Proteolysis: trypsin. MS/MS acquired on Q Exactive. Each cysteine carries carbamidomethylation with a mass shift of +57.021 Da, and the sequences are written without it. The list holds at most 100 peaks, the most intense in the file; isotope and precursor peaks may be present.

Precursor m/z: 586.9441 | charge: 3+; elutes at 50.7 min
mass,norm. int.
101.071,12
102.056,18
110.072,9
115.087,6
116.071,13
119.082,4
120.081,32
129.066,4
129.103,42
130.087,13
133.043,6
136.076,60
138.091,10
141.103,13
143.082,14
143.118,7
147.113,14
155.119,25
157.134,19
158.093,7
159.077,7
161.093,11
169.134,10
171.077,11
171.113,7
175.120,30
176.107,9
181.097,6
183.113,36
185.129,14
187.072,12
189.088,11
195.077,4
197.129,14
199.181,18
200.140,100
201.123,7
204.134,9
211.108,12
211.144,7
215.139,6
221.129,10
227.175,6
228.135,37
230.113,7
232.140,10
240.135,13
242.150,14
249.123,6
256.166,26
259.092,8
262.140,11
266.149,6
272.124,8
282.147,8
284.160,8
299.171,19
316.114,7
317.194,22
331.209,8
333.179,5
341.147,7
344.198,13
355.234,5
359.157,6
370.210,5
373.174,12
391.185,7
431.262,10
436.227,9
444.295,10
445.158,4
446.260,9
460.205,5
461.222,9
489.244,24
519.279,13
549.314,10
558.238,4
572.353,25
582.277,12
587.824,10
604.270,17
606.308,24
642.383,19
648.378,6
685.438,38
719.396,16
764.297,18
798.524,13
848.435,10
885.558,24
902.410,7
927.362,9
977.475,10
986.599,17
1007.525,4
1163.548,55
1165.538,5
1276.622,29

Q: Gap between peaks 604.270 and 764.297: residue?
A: Subtraction gives 160.027, which matches the residue mass of cysteine (C) with carbamidomethylation (160.031).

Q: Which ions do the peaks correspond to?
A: [(101.071, "imm. Q"), (120.081, "imm. F"), (133.043, "imm. C(cam)"), (136.076, "imm. Y"), (158.093, "y1-NH3"), (175.120, "y1"), (221.129, "a2"), (249.123, "b2"), (317.194, "y3"), (344.198, "b3-H2O"), (489.244, "y5"), (604.270, "y6"), (764.297, "y7"), (927.362, "y8")]

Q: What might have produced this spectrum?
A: FTILQTQYCDGDAAR (very high)
Likely interfering peptide: NLAAIIGEEELSKEDK, 3+, precursor 586.98. Ions: y1 147.113, b2 228.135, y2 262.140, b3 299.171, b4 370.210, y3 391.185, y4 519.279, y5 606.308, y6 719.396, y7 848.435, y8 977.475, y10 1163.548, y11 1276.622